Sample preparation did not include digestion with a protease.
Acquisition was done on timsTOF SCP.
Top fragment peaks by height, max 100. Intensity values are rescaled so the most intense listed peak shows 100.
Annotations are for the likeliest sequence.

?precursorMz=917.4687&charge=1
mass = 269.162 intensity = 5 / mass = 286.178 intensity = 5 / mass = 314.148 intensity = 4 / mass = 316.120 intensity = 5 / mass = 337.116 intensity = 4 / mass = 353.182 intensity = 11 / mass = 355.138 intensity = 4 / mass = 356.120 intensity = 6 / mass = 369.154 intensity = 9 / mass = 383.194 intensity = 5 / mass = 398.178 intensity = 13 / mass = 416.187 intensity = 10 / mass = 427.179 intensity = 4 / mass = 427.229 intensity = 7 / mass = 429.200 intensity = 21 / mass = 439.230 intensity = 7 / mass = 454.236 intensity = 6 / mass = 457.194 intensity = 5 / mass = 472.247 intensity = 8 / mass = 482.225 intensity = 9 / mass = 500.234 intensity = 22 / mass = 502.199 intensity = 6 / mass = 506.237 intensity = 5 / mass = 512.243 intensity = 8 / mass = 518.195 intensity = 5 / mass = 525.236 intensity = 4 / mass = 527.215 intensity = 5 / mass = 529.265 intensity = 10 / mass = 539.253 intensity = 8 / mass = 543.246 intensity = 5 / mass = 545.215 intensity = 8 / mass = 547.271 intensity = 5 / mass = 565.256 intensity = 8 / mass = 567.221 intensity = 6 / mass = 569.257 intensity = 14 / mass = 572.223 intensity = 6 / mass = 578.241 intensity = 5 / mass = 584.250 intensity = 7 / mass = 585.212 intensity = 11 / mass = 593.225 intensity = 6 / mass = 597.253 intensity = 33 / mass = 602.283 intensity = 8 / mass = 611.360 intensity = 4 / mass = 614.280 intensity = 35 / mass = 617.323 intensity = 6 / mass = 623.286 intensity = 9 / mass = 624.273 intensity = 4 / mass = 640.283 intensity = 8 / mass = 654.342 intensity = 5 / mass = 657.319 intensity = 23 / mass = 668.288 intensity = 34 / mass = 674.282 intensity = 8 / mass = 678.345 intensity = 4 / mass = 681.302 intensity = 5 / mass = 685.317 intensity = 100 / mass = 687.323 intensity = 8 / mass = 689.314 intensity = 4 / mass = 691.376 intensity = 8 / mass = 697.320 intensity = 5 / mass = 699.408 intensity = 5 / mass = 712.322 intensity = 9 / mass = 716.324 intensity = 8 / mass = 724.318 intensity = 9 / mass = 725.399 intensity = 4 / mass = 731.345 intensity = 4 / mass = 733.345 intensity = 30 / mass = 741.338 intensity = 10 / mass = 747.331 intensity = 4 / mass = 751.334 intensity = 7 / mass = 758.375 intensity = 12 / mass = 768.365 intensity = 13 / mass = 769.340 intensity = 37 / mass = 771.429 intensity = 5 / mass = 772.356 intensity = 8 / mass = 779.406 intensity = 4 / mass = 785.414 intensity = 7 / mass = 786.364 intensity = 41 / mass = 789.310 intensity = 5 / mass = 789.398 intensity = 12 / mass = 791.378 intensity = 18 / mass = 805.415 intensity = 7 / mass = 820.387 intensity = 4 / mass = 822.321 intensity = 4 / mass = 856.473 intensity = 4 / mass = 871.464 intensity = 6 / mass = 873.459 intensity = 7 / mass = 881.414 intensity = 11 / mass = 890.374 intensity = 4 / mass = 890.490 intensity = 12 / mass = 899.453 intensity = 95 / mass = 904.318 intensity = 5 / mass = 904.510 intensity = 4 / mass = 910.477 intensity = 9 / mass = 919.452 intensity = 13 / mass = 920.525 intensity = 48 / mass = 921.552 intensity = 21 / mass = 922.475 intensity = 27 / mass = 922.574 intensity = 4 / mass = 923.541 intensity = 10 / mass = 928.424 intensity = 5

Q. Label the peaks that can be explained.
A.
547.271 y5
733.345 y7 +GE
500.234 b5
614.280 b6 +N
685.317 b7 +A
786.364 b8 +T
286.178 y3-H2O
529.265 y5-H2O
716.324 y7-NH3
353.182 b4-H2O
482.225 b5-H2O
597.253 b6-NH3
668.288 b7-NH3
768.365 b8-H2O
769.340 b8-NH3
472.247 a5
657.319 a7
758.375 a8
899.453 parent-H2O
316.120 int(GEE)
429.200 int(LGEE)

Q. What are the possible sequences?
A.
1. ALGEENATL: 99%

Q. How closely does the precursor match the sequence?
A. The calculated value is m/z 917.4575, and the resulting error is +12.3 ppm.